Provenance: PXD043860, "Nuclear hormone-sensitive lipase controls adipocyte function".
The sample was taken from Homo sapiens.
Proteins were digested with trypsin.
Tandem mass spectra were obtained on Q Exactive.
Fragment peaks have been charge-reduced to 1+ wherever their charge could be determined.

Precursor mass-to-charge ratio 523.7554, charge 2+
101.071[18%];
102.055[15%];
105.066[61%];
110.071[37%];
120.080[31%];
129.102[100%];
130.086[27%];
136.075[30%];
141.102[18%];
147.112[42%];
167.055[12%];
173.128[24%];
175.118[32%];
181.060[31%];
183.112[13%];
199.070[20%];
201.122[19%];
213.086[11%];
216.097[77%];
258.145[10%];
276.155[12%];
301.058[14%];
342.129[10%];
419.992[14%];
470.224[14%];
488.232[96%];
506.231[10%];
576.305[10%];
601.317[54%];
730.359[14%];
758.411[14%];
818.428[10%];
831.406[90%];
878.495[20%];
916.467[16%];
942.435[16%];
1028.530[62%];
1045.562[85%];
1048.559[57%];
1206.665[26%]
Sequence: SQTELPDEK (almost certain, 99%)
Monoisotopic mass: 1045.4928 Da | Share of listed intensity explained: 48% | Bond coverage: 6 of 8 | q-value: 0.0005 | Protein match: Ribonucleases P/MRP protein subunit POP1 (POP1, Q99575) | Residues: 371-379
Interpreted peaks: 101.071 -> Q immonium, 102.055 -> E immonium, 129.102 -> y1-H2O, 130.086 -> y1-NH3, 147.112 -> y1, 199.070 -> b2-NH3, 216.097 -> b2, 258.145 -> y2-H2O, 276.155 -> y2, 342.129 -> int(PDE), 470.224 -> y4-H2O, 488.232 -> y4, 601.317 -> y5, 730.359 -> y6, 831.406 -> y7, 942.435 -> y8-NH3